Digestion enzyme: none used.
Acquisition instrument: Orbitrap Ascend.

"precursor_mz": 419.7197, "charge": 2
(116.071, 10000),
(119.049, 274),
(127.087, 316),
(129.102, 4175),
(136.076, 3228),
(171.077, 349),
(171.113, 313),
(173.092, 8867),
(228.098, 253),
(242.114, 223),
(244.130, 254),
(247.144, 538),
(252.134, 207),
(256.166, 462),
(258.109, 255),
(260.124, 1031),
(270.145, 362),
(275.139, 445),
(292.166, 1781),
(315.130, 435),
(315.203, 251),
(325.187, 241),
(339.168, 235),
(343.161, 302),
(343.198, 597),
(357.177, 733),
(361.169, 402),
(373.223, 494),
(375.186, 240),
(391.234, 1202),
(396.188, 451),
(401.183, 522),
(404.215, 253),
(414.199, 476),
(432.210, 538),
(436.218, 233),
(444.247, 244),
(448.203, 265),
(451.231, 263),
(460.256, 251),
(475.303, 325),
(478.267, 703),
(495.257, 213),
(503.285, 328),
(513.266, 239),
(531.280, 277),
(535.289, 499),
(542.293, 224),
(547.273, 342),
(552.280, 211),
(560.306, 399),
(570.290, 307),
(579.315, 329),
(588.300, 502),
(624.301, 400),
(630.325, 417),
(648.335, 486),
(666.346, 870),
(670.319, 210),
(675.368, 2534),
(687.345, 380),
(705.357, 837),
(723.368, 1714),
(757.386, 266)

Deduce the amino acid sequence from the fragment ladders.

The precursor at m/z 419.7197, charge 2+, has a neutral mass of 837.425 Da.

The y ladder begins at 19.018 (water plus a proton) and is read from the C-terminus:
y1 116.071: +97.053 = P
y2 173.092: +57.021 = G
y3 260.124: +87.032 = S
y4 361.169: +101.045 = T
y5 448.203: +87.034 = S
y6 547.273: +99.070 = V
y7 675.368: +128.095 = K
MH+ - last y ion: 163.06 = Y

With a proton (1.007) as the starting point, the b ladder from the N-terminus reads:
b2 292.166: +291.159 = a gap, perhaps K + Y
b3 391.234: +99.068 = V
b4 478.267: +87.033 = S
b5 579.315: +101.048 = T
b6 666.346: +87.031 = S
b7 723.368: +57.022 = G
Gap from the last b ion to MH+ - H2O: 97.05 = P

Match = YKVSTSGP, mass (calc.) = 837.423 Da.

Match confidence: 0.99
Identified fragments: 116.071 y1 | 173.092 y2 | 260.124 y3 | 361.169 y4 | 448.203 y5 | 547.273 y6 | 675.368 y7 | 292.166 b2 | 391.234 b3 | 478.267 b4 | 579.315 b5 | 666.346 b6 | 723.368 b7 | 242.114 y3-H2O | 343.161 y4-H2O | 275.139 b2-NH3 | 373.223 b3-H2O | 460.256 b4-H2O | 648.335 b6-H2O | 705.357 b7-H2O | 315.203 internal KVS | 375.186 internal VSTS | 136.076 immonium Y